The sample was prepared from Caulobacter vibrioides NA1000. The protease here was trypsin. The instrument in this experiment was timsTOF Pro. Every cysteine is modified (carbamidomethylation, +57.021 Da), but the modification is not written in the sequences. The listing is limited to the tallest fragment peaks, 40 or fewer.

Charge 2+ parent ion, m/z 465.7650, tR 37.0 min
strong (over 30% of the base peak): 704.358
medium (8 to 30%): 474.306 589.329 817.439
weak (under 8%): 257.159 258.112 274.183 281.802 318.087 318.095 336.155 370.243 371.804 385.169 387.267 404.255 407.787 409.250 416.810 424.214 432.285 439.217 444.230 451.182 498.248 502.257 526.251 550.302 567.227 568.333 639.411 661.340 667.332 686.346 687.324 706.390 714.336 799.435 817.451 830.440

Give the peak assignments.
257.159,y2-NH3
274.183,y2
318.095,internal DDS
370.243,y3-NH3
387.267,y3
439.217,b4-H2O
474.306,y4
526.251,b5-H2O
589.329,y5
686.346,y6-H2O
687.324,y6-NH3
704.358,y6
799.435,y7-H2O
817.439,y7

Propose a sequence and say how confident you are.
  LIDDSIVR (very high)

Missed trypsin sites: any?
It has none.

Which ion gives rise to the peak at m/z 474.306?
For m/z 474.306, the assignment is y4: the last 4 residues (SIVR), charge 1+.

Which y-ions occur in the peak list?
y2, y3, y4, y5, y6 and y7.

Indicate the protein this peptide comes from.
Amidophosphoribosyltransferase (purF, A0A0H3C8U0), residues 370 to 377.